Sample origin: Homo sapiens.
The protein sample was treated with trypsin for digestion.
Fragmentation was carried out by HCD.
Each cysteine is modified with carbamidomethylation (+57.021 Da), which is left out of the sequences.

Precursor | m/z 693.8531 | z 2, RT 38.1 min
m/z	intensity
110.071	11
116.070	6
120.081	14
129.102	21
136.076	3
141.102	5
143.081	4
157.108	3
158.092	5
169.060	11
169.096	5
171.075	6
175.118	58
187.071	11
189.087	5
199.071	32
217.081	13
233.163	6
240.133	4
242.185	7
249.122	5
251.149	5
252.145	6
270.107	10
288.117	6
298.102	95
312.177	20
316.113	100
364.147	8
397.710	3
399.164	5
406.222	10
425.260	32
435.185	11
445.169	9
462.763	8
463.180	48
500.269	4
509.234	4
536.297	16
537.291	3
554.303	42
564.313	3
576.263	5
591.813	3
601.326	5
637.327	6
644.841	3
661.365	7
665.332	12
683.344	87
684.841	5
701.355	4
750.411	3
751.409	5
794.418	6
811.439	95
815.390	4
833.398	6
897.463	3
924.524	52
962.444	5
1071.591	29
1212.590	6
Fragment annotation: y1 175.12 | y2 312.18 | y3 425.26 | y4 554.30 | y5 683.34 | y6 811.44 | y6^2 406.22 | y7 924.52 | y7^2 462.76 | y8 1071.59 | y8^2 536.30 | b2 187.07 | b3 316.11 | b4 463.18 | b5 576.26 | b7 833.40 | b8 962.44 | b10 1212.59 | y1-18 157.11 | y1-17 158.09 | y5-18 665.33 | y6-17 794.42 | y6-17^2 397.71 | y9-18^2 591.81 | b2-18 169.06 | b3-18 298.10 | b4-18 445.17 | b7-18 815.39 | a3 288.12 | a4 435.19 | prec-18^2 684.84 | int. SE-28 189.09 | int. SE-18 199.07 | int. SE 217.08 | int. LK 242.19 | int. LH 251.15 | int. SEF 364.15 | int. LKEE 500.27 | int. EELH 509.23 | imm. H 110.07 | imm. F 120.08
Hits:
#1 [Acetyl]-GSEFLKEELHR 99%
Modified residues: acetylation on the N-terminus
Chemical formula: C61H95N17O20
Calculated monoisotopic mass: 1385.6939 Da
Intensity explained: 87%
Bonds covered: 9 of 10
Protein's organism: Homo sapiens
Stretches of unproven order: G1-S2